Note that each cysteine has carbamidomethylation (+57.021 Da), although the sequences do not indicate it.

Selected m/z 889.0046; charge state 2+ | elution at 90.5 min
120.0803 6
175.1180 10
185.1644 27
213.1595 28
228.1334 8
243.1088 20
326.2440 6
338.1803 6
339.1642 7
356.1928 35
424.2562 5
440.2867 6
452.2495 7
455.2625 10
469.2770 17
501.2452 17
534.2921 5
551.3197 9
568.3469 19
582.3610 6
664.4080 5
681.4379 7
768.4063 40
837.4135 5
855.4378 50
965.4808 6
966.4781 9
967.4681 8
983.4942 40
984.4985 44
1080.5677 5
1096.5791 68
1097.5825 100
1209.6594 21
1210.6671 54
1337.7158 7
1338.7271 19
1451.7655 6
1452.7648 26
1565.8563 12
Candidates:
#1 IVINQILQSPGIYYR | very strong, 99%
Chemical formula: C83H133N21O22
Monoisotopic mass: 1775.9934 Da
Error: +0.7 ppm
Bonds covered: 11 of 14
Source protein: DNA-directed RNA polymerase subunit beta (rpoB, D5MAK7)
Position in protein: 121-135
Neutral mass: 1775.995 Da
Stretches of unproven order: I1-V2, P10-I12
Peak identities: 175.12 y1 | 185.16 a2 | 213.16 b2 | 228.13 internal IN | 243.11 internal NQ | 326.24 b3 | 338.18 y2 | 356.19 internal INQ | 440.29 b4 | 455.26 internal VINQ | 469.28 internal INQI | 501.25 y3 | 551.32 b5-NH3 | 568.35 b5 | 664.41 b6-NH3 | 681.44 b6 | 768.41 y6 | 837.41 y7-H2O | 855.44 y7 | 965.48 y8-H2O | 966.48 y8-NH3 | 983.49 y8 | 984.50 y8 isotope | 1096.58 y9 | 1209.66 y10 | 1337.72 y11 | 1451.77 y12

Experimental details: Organism of origin: Lathyrus oleraceus. Cleaved with trypsin. Instrument: Orbitrap Eclipse.